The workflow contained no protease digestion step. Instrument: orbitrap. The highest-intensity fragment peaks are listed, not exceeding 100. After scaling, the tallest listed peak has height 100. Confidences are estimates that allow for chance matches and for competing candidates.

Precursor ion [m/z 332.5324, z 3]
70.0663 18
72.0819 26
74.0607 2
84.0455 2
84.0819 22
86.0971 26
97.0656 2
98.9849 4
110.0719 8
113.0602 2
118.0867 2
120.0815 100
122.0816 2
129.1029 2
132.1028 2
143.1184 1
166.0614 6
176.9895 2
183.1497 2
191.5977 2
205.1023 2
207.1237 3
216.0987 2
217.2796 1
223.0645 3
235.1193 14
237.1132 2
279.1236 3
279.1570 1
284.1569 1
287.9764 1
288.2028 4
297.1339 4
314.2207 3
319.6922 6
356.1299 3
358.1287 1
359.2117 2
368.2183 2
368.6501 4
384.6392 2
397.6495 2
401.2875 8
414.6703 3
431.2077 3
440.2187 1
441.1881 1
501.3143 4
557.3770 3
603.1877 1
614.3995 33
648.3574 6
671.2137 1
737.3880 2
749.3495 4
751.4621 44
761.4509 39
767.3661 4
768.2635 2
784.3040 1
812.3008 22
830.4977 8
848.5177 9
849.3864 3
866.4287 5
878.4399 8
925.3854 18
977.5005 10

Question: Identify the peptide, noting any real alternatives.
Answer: FPHGGVLRL (very high)

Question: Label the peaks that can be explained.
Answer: y1 at 132.10, y2 at 288.20, y3 at 401.29, y5 at 557.38, y6 at 614.40, y7 at 751.46, y8 at 848.52, b3++ at 191.60, internal PH-CO at 207.12, internal PH at 235.12, imm P at 70.07, imm V at 72.08, imm L/I at 86.10, imm H at 110.07, imm F at 120.08